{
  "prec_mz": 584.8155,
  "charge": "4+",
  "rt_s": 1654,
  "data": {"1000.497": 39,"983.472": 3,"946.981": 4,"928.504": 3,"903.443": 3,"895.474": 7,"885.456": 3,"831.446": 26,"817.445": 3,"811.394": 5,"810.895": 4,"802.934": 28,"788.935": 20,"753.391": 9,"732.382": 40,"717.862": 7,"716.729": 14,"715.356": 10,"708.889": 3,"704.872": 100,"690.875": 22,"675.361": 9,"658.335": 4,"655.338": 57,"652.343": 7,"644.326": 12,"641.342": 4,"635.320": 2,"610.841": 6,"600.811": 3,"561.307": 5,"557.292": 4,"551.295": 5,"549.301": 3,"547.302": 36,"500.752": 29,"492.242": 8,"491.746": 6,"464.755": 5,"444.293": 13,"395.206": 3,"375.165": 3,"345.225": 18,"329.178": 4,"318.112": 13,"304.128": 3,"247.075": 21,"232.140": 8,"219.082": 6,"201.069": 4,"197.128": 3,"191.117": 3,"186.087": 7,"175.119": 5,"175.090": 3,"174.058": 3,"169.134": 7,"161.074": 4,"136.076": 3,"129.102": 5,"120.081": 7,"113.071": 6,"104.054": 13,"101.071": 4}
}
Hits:
1) GMPVRDTGRPIEVPVGQCVLGR, probability 99%
Mods: none
Elemental formula: C99H170N32O29S2
Monoisotopic mass: 2335.2253 Da
Precursor mass error: +3.3 ppm
Bonds covered: 11 of 21
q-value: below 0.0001
From protein: ATP synthase subunit beta (atpD, B2UNX4)
Location: 73-94
Organism: Akkermansia muciniphila
Peak identities: y1 175.119, y2 232.140, y3 345.225, y4 444.293, y5 547.302, y6 675.361, y7 732.382, y8 831.446, y9 928.504, y9 2+ 464.755, y20 3+ 716.729, b12 2+ 655.338, b13 2+ 704.872, b15 2+ 802.934, b17 2+ 895.474, b18 2+ 946.981, y6-NH3 658.335, y7-NH3 715.356, a2 161.074, int. PV-CO 169.134, int. GQ 186.087, int. PV 197.128, Imm-Q 101.071, Imm-M 104.054

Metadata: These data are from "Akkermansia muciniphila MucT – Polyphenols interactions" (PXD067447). Origin (species): Akkermansia muciniphila ATCC BAA-835. Sample conditions: strain: MucT (ATCC BAA-835); material: cells; medium: basal medium; treatment: vehicle control; time: 21 h. The digestion used trypsin. For these measurements the instrument was Orbitrap Exploris 480 and fragmentation was done by HCD.